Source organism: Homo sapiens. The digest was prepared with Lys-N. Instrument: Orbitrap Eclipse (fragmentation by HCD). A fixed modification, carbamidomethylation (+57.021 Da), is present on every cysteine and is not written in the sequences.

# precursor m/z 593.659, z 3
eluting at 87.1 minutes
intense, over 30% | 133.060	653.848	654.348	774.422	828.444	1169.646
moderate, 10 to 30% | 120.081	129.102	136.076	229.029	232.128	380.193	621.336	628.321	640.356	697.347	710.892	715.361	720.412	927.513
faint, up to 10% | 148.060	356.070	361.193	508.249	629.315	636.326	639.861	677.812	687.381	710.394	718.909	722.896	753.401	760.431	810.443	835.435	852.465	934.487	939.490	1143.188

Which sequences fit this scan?
KGLDVDSLVIEHIQVN (confidence 0.99)

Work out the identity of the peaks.
y1+ at 133.060, y2+ at 232.128, int. IEH at 380.193, int. EHIQ at 508.249, b6+ at 628.321, b12++ at 653.848, b12++ M+1 at 654.348, b7-H2O+ at 697.347, b13++ at 710.394, b7+ at 715.361, b14++ at 774.422, b8+ at 828.444, y7-NH3+ at 835.435, b9+ at 927.513, y8-NH3+ at 934.487, b11+ at 1169.646

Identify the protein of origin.
Large ribosomal subunit protein uL22 (RPL17, P18621), residues 105 to 120.

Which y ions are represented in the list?
y1 and y2.